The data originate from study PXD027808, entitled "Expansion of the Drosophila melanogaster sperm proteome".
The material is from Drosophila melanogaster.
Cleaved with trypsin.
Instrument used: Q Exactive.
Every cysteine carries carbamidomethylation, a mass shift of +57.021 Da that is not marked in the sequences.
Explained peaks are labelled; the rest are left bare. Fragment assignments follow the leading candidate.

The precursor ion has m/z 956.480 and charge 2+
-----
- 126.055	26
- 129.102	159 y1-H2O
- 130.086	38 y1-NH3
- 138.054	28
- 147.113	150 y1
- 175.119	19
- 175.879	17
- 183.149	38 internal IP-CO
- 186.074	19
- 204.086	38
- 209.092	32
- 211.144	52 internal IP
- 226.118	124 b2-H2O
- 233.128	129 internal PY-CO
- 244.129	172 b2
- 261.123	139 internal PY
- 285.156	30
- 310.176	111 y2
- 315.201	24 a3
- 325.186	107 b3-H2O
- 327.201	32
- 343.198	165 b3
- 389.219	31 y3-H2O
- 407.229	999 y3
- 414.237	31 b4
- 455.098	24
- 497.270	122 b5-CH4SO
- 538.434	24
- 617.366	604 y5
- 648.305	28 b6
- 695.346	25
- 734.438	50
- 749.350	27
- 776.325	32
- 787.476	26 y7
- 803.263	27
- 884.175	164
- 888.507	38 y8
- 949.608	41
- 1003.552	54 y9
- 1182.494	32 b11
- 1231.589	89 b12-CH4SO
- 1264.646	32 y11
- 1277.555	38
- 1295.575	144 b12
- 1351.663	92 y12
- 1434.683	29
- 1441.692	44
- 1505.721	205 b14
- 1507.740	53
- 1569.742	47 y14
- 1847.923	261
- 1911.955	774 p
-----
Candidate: DKVAM(ox)SNFDTGIPLPYK (confidence 0.99)
Formula: C86H134N20O27S
Theoretical neutral mass: 1910.9448 Da
Matched intensity: 81%
Protein's organism: Drosophila melanogaster
Cleavage: one end was not made by the enzyme
Residues the ladder does not order: D1-K2, N7-F8, P13-L14